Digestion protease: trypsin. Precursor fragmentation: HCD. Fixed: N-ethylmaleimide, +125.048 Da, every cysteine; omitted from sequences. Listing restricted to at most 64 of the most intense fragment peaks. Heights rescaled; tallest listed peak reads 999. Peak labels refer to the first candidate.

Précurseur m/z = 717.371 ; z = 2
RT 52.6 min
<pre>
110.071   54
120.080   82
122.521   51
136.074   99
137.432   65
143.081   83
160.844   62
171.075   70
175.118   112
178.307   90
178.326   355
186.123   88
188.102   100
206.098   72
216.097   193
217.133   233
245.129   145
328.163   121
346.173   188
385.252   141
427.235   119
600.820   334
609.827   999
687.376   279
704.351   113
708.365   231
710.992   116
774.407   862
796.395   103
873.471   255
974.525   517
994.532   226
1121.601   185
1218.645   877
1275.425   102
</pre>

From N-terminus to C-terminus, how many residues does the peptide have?
14 residues in total.

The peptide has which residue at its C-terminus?
Arginine, written R.

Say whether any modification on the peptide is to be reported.
No modification to report.

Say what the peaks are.
Imm-F at 120.080, y1 at 175.118, a2 at 188.102, b2 at 216.097, int(PF-CO) at 217.133, int(PF) at 245.129, int(TPF-H2O) at 328.163, int(TPF) at 346.173, y3 at 385.252, y12-H2O++ at 600.820, y12++ at 609.827, y7 at 687.376, parent-H2O++ at 708.365, y8 at 774.407, y9 at 873.471, y10 at 974.525, y11 at 1121.601, y12 at 1218.645

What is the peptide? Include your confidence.
NTPFTVSGSGTPLR
Match confidence: 99%

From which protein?
GDP-L-fucose synthase (FGENESH: predicted gene_10.264, A0A0K3CQT2, Rhodotorula toruloides), residues 207 to 220.

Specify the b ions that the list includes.
b2.

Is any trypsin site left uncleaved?
No.

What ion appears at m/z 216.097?
For m/z 216.097, the assignment is b2: the first 2 residues (NT), charge 1+.